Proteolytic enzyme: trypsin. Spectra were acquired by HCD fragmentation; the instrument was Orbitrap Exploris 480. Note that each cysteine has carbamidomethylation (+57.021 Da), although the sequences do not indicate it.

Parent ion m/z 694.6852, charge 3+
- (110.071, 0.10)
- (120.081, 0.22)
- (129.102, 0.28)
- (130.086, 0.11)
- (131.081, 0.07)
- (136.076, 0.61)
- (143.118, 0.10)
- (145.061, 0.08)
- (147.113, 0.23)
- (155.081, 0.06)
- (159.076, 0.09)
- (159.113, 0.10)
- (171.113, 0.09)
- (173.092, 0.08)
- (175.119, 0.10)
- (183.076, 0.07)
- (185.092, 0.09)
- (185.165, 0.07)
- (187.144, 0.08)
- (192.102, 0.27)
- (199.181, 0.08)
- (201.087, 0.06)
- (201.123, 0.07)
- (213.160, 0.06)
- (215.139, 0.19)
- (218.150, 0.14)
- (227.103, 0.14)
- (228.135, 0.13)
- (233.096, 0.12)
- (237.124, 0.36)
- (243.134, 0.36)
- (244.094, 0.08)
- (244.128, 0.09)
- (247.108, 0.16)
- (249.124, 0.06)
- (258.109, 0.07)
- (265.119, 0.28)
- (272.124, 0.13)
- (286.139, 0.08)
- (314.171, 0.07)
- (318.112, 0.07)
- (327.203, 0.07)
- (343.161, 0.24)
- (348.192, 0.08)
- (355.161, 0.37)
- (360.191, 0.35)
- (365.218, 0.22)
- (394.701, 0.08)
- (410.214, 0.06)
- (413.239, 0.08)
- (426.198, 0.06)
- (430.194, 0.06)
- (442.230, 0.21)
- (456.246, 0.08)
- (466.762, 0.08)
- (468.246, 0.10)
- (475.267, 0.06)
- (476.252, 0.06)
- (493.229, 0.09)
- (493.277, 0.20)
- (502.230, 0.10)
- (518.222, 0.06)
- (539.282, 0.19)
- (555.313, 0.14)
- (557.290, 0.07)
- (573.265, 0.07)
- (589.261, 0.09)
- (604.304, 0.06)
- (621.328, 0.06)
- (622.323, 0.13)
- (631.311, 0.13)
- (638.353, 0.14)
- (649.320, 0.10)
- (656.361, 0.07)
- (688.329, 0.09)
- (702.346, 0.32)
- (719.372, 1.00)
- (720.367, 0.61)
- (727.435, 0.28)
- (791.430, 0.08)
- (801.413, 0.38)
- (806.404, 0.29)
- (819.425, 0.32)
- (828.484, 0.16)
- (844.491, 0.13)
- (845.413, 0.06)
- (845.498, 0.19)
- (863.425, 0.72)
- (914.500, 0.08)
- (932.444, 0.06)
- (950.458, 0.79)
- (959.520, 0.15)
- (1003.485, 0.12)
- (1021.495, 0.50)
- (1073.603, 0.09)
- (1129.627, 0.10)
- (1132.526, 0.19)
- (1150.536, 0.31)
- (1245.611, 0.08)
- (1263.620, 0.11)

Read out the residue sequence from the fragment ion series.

Precursor m/z 694.6852, charge 3+, neutral mass 2081.034 Da.

y ladder, read from the C-terminal end, beginning with water plus a proton (19.018):
y1 147.113: +128.095 = K
y2 218.150: +71.037 = A
y3 365.218: +147.068 = F
y4 493.277: +128.059 = Q
y5 622.323: +129.046 = E
y6 719.372: +97.049 = P
y7 806.404: +87.032 = S
y8 863.425: +57.021 = G
y9 950.458: +87.033 = S
y10 1021.495: +71.037 = A
y11 1150.536: +129.041 = E
y12 1263.620: +113.084 = L/I
Whole peptide (MH+) minus the last y ion: 818.42 = a gap (residues unknown)

Here is the b series, read from the N-terminus and starting from a proton (1.007):
b2 265.119: +264.112 = a gap that fits T + Y (order open)
b4 493.229: +228.110 = a gap that fits D + L/I, or E + V, or M + P (order open)
b? 649.320: +156.091 = a gap that fits R, or G + V (order open)
b? 819.425: +170.105 = a gap that fits A + V, or G + L/I (order open)

Combined: (264.112 Da)(228.110 Da)(156.091 Da)(170.105 Da)LEASGSPEQFAK. These steps give only the mass of each gap. L is written for L/I.

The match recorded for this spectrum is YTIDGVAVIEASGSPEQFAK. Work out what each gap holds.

Gap 264.112 -> YT (264.111)
Gap 228.110 -> ID (228.111)
Gap 156.091 -> GV (156.090)
Gap 170.105 -> AV (170.106)
The peptide's calculated mass is 2081.032 Da.

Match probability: 0.99
Annotated peaks:
y(1) 147.11
y(2) 218.15
y(3) 365.22
y(4) 493.28
y(5) 622.32
y(6) 719.37
y(6) 2+ 360.19
y(7) 806.40
y(8) 863.43
y(9) 950.46
y(10) 1021.50
y(11) 1150.54
y(12) 1263.62
b(2) 265.12
b(4) 493.23
b(6) 649.32
b(8) 819.43
y(1)-H2O 129.10
y(1)-NH3 130.09
y(2)-NH3 201.12
y(3)-NH3 348.19
y(4)-H2O 475.27
y(4)-NH3 476.25
y(5)-H2O 604.30
y(7)-H2O 2+ 394.70
y(8)-H2O 845.41
y(9)-H2O 932.44
y(10)-H2O 1003.49
y(11)-H2O 1132.53
y(12)-H2O 1245.61
b(2)-H2O 247.11
b(6)-H2O 631.31
b(7)-H2O 702.35
b(8)-H2O 801.41
b(9)-H2O 914.50
a(2) 237.12
a(6) 621.33
a(8) 791.43
internal-AS-CO 131.08
internal-VA-CO 143.12
internal-SG 145.06
internal-AS 159.08
internal-VA 171.11
internal-EA-CO 173.09
internal-EA-H2O 183.08
internal-SP 185.09
internal-VI-CO 185.17
internal-TI-CO 187.14
internal-EA 201.09
internal-VI 213.16
internal-TI 215.14
internal-PE 227.10
internal-GVA 228.14
internal-IE 243.13
internal-EQ 258.11
internal-DGV 272.12
internal-IDG 286.14
internal-IEA 314.17
internal-GVAV 327.20
internal-DGVA 343.16
internal-PEQ 355.16
internal-AVIE 413.24
internal-PEQF 502.23
internal-PEQFA 573.27
F immonium 120.08
Y immonium 136.08